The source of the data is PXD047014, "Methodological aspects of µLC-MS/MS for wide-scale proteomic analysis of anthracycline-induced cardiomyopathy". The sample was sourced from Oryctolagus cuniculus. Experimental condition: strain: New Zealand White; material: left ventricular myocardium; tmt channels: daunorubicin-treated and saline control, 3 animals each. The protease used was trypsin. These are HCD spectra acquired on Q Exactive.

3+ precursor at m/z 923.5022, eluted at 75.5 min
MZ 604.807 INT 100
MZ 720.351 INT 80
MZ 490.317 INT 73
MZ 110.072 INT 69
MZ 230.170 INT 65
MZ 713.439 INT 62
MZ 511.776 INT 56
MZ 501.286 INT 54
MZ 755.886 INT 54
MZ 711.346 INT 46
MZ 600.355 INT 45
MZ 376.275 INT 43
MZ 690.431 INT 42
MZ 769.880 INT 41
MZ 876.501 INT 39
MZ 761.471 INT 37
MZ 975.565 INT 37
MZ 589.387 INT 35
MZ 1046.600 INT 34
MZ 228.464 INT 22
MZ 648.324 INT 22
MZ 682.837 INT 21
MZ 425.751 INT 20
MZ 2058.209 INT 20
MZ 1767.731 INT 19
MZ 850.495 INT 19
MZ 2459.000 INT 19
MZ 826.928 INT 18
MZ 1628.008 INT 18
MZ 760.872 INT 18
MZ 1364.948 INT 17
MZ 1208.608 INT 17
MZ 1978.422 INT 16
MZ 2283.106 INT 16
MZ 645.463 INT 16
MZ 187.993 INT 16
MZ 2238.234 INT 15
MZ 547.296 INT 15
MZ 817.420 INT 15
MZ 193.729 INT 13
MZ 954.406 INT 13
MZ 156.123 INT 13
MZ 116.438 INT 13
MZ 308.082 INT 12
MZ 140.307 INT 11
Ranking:
1. [TMT6plex]-AAEVLHGDADSSGVLAAVDATVNK[TMT6plex] [0.99]
Modifications: a TMT 6/10/11-plex tag on the N-terminus and a TMT 6/10/11-plex tag on K24
Chemical formula: C113[13C]8H200N30[15N]2O41
Error: +3.2 ppm
Matched intensity: 76%
Bond coverage: 18 of 23
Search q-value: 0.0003
Source protein: Protein disulfide-isomerase A5 (PDIA5, A0A5F9C4L5)
Organism: Oryctolagus cuniculus
What each peak is:
* 110.072 = immonium H
* 230.170 = cleaved tag
* 376.275 = y1
* 425.751 = b6 2+
* 490.317 = y2
* 501.286 = b3
* 511.776 = b8 2+
* 547.296 = b9 2+
* 589.387 = y3
* 600.355 = b4
* 604.807 = b10 2+
* 648.324 = b11 2+
* 682.837 = b12-H2O 2+
* 690.431 = y4
* 711.346 = b13-H2O 2+
* 713.439 = b5
* 720.351 = b13 2+
* 760.872 = b14-H2O 2+
* 761.471 = y5
* 769.880 = b14 2+
* 817.420 = b15-H2O 2+
* 850.495 = b6
* 876.501 = y6
* 975.565 = y7
* 1046.600 = y8
* 1208.608 = b10